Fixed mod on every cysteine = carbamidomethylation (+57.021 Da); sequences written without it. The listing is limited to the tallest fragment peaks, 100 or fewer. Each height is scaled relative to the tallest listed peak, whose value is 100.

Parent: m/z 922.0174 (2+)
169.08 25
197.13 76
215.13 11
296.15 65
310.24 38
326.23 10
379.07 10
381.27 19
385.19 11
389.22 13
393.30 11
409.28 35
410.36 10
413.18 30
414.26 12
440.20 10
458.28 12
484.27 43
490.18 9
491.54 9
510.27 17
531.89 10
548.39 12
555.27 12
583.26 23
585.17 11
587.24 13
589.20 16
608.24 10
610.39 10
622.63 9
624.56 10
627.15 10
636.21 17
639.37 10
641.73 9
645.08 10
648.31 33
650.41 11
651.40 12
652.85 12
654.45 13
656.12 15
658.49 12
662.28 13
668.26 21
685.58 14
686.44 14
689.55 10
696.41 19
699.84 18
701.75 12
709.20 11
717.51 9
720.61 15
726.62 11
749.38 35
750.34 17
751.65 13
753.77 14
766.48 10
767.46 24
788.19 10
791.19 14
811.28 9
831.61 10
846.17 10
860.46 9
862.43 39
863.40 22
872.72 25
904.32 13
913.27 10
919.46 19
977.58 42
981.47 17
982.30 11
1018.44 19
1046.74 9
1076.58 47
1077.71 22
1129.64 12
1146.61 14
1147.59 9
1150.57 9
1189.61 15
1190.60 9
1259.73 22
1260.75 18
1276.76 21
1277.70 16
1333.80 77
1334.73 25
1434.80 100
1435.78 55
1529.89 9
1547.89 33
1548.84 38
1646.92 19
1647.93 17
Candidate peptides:
1. VPVITGSLVDLTCVLEK, probability 99%
Chemical formula: C82H143N19O26S | Intensity explained: 54% | Bond coverage: 13 of 16 | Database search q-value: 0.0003 | Precursor neutral mass: 1842.020 Da
Identified fragments:
y3	389.22
y5	648.31
y6	749.38
y7	862.43
y8	977.58
y9	1076.58
y10	1189.61
y11	1276.76
y12	1333.80
y13	1434.80
y14	1547.89
y15	1646.92
y16(2+)	872.72
b2	197.13
b3	296.15
b4	409.28
b5	510.27
b7	654.45
b8	767.46
b10	981.47
a2	169.08
a4	381.27
precursor-H2O(2+)	913.27
b4+i	410.36
y6+i	750.34
y7+i	863.40
b10+i	982.30
y9+i	1077.71
y10+i	1190.60
y11+i	1277.70
y12+i	1334.73
y13+i	1435.78
y14+i	1548.84
y15+i	1647.93

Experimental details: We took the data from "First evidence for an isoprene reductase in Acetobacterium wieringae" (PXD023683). Sample details: organism: enrichment culture (Acetobacterium wieringae and Comamonas sp.); material: cells; medium: H2/bicarbonate minimal medium; treatment: isoprene; time: 10 days. The digesting enzyme was trypsin. Precursors were fragmented using HCD; instrument: Orbitrap Fusion Lumos. Fragment m/z values are accurate only to about 0.5.